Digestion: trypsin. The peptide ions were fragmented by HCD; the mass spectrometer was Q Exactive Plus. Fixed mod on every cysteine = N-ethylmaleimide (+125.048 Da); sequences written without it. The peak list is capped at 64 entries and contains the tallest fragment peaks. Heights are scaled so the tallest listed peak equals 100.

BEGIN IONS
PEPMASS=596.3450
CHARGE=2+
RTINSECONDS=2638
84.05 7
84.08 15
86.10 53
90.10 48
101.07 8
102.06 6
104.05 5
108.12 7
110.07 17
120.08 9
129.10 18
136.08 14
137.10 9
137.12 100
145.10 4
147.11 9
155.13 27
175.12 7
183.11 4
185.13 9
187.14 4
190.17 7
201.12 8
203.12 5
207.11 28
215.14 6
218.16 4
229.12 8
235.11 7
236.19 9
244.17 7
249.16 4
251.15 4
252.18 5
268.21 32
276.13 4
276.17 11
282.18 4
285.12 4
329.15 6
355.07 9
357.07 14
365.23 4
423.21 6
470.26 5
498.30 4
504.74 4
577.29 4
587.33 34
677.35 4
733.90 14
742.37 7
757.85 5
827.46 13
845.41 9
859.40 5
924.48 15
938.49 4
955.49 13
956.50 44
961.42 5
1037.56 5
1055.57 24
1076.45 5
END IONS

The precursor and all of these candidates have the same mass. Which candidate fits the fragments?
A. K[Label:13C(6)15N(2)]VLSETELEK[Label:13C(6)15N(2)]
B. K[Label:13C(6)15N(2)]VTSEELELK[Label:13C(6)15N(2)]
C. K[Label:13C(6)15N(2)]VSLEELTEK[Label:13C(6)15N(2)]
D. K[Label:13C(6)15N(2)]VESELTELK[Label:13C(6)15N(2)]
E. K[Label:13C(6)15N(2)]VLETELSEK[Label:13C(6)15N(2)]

It is D, K[Label:13C(6)15N(2)]VESELTELK[Label:13C(6)15N(2)]. Matched b and y ions per candidate: 5 for A, 7 for B, 6 for C, 10 for D and 5 for E.

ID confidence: very strong, 99%
Assignments: y1 = 155.13, y2 = 268.21, y4 = 498.30, y7 = 827.46, y8 = 956.50, y9 = 1055.57, b2 = 236.19, b3 = 365.23, b8 = 924.48, b9 = 1037.56, y1-H2O = 137.12, y8-H2O = 938.49, b6-NH3 = 677.35, parent-H2O^2+ = 587.33, imm E-H2O = 84.05, imm L/I = 86.10, imm E = 102.06